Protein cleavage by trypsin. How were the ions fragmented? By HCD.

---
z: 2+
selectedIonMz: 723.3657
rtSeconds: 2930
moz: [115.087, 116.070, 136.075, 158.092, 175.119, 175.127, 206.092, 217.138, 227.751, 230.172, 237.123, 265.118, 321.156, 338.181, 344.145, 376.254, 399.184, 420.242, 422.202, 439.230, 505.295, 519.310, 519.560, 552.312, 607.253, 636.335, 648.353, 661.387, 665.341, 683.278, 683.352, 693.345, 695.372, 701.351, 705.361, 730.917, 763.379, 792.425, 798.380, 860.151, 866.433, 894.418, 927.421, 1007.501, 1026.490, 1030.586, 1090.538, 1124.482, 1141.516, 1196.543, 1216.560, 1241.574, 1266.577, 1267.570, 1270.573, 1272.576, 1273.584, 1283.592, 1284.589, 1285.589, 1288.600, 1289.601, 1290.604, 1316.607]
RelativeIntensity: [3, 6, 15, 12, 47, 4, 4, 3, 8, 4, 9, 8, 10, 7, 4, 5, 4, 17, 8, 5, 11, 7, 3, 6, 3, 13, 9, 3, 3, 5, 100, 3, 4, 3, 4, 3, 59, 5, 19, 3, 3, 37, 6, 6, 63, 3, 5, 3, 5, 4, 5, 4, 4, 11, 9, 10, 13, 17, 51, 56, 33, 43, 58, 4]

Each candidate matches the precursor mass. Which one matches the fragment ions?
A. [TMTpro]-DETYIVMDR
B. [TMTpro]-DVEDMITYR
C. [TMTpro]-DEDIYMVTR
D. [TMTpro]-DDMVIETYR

Option: B; peptide: [TMTpro]-DVEDMITYR. Ion types: b and y; matched: 3 for A, 14 for B, 3 for C and 6 for D.

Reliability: 99%
Annotated peaks: 175.119 (y1), 338.181 (y2), 439.230 (y3), 552.312 (y4), 683.352 (y5), 798.380 (y6), 927.421 (y7), 1026.490 (y8), 420.242 (b1), 519.310 (b2), 648.353 (b3), 763.379 (b4), 894.418 (b5), 1007.501 (b6), 158.092 (y1-NH3), 321.156 (y2-NH3), 422.202 (y3-NH3), 665.341 (y5-H2O), 1090.538 (b7-H2O), 237.123 (TY-CO internal), 265.118 (TY internal), 344.145 (VED internal), 136.075 (imm. Y)